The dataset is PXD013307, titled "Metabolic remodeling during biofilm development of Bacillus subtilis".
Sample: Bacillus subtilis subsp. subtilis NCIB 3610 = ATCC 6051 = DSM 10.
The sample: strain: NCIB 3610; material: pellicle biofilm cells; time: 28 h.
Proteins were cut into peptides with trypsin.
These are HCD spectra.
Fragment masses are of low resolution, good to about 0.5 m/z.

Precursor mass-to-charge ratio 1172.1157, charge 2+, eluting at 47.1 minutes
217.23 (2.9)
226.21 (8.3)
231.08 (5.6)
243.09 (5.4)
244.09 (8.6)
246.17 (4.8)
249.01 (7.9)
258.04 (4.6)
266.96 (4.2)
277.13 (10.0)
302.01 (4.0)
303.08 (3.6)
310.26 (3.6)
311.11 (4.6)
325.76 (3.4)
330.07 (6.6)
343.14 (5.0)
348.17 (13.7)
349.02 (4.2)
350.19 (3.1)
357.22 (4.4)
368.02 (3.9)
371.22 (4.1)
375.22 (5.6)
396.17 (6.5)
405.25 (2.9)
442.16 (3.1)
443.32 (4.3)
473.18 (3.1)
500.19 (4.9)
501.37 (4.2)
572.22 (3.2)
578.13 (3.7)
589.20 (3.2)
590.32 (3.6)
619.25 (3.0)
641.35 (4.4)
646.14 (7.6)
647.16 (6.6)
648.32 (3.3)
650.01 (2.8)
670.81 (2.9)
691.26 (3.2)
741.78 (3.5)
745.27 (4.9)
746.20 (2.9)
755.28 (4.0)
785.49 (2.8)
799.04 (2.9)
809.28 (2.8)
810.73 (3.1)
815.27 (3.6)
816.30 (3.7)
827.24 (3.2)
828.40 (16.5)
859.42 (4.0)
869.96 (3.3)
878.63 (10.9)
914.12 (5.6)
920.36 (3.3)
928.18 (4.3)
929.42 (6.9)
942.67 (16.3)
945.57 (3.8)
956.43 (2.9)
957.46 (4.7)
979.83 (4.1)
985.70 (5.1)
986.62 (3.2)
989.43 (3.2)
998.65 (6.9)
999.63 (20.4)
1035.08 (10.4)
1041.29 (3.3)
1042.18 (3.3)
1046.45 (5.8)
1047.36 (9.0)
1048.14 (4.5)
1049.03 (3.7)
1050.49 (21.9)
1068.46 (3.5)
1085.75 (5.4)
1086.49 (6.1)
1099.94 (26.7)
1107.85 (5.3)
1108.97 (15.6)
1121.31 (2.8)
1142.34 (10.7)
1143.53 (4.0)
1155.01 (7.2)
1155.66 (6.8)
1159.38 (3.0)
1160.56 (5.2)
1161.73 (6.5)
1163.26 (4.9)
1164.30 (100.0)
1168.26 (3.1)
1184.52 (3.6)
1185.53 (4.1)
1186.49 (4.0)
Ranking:
1. EFALGATHEEVITSLVRDEVK (99%)
Modified residues: none
Monoisotopic mass: 2342.2118 Da
Bond coverage: 9 of 20
Neutral mass: 2342.217 Da
Residues whose order the peaks leave open: E1-F2, L4-A6, T7-E9, E10-V11, S14-D18, V20-K21
Assignments:
b3 348.17
b2 277.13
b3-H2O 330.07
y9 1046.45
y3 375.22
b5-H2O 500.19
y2 246.17
y3-H2O 357.22
b4-H2O 443.32
y8 945.57
b11 1184.52
b6 589.20
b9 956.43